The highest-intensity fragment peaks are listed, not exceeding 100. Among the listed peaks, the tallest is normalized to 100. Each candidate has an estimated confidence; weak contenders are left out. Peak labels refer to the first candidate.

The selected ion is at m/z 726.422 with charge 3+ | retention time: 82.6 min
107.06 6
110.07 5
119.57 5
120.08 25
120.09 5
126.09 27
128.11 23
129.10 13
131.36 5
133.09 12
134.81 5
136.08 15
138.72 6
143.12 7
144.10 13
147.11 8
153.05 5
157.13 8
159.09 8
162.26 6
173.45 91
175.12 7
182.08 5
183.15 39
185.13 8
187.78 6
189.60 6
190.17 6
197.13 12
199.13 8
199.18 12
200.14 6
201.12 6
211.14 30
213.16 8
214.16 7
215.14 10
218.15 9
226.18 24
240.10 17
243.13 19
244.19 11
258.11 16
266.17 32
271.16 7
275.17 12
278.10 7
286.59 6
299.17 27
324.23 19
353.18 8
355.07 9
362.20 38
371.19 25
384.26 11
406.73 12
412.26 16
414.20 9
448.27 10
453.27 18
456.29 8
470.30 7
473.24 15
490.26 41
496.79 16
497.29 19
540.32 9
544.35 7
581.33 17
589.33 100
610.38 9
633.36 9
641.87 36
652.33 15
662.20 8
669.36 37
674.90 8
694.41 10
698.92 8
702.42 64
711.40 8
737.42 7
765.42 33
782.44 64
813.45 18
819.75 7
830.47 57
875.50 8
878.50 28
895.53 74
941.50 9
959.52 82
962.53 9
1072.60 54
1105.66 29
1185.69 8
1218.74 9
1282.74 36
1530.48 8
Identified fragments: none
Best hit: unidentified
Observed mass: 2176.244 Da

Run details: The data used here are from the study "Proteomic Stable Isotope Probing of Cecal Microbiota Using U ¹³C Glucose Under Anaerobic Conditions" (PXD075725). Experimental condition: organism: mouse cecal microbiota; treatment: 100% U-13C glucose labelling; medium: deoxygenated M9 medium with 0.3 g/L sodium thioglycolate; setting: anaerobic incubation. Digested with trypsin. The peptide ions were fragmented by HCD; the mass spectrometer was Orbitrap Fusion Lumos.